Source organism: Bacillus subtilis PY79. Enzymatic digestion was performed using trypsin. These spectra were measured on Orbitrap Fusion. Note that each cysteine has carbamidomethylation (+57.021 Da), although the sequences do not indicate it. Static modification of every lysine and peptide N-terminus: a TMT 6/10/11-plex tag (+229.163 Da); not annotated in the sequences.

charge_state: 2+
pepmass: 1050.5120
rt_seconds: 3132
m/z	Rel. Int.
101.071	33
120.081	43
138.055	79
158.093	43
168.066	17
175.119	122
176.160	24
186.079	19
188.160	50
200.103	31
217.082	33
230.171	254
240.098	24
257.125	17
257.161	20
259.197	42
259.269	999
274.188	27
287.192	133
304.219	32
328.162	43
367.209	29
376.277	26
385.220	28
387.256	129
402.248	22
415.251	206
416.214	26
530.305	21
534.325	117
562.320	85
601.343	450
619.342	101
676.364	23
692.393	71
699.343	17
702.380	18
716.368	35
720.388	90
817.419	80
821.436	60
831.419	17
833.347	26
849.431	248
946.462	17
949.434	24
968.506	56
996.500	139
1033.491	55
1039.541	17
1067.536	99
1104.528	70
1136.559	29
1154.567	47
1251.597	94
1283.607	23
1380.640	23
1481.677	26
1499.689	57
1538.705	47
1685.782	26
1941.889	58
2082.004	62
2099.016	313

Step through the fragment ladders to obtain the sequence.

The neutral mass is 2099.009 Da for the 2+ precursor at m/z 1050.5120.

The y ladder begins at 19.018 (water plus a proton) and is read from the C-terminus:
y1 175.119: +156.101 = R
y2 274.188: +99.069 = V
y3 402.248: +128.060 = Q
y4 530.305: +128.057 = Q
y5 601.343: +71.038 = A
y6 716.368: +115.025 = D
y7 817.419: +101.051 = T
y8 946.462: +129.043 = E
y9 1033.491: +87.029 = S
y10 1104.528: +71.037 = A
y11 1251.597: +147.069 = F
y12 1380.640: +129.043 = E
y13 1481.677: +101.037 = T
y14 1538.705: +57.028 = G
y15 1685.782: +147.077 = F
What remains between the final y ion and the whole peptide (MH+)? 414.23 = tentatively A + N, or G + Q, after taking off the terminal +229.16, order unknown

b series, read from the N-terminus, starting from a proton (1.007):
b1 287.192: +286.185 = G with the terminal +229.16
b2 415.251: +128.059 = Q
b3 562.320: +147.069 = F
b4 619.342: +57.022 = G
b5 720.388: +101.046 = T
b6 849.431: +129.043 = E
b7 996.500: +147.069 = F
b8 1067.536: +71.036 = A
b9 1154.567: +87.031 = S
b10 1283.607: +129.040 = E
b12 1499.689: +216.082 = tentatively D + T, or E + S, order unknown

matched_peptide = GQFGTEFASETDAQQVR; calculated_mass = 2099.012 Da.

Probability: 99%
Peak labels:
175.119	y1
274.188	y2
402.248	y3
530.305	y4
601.343	y5
716.368	y6
817.419	y7
946.462	y8
1033.491	y9
1104.528	y10
1251.597	y11
1380.640	y12
1481.677	y13
1538.705	y14
1685.782	y15
287.192	b1
415.251	b2
562.320	b3
619.342	b4
720.388	b5
849.431	b6
996.500	b7
1067.536	b8
1154.567	b9
1283.607	b10
1499.689	b12
158.093	y1-NH3
257.161	y2-NH3
385.220	y3-NH3
699.343	y6-NH3
702.380	b5-H2O
831.419	b6-H2O
1136.559	b9-H2O
259.197	a1
387.256	a2
534.325	a3
692.393	a5
821.436	a6
968.506	a7
1039.541	a8
200.103	internal AQ
217.082	internal SE
257.125	internal QQ
328.162	internal AQQ
101.071	Imm-Q
120.081	Imm-F
230.171	tag ion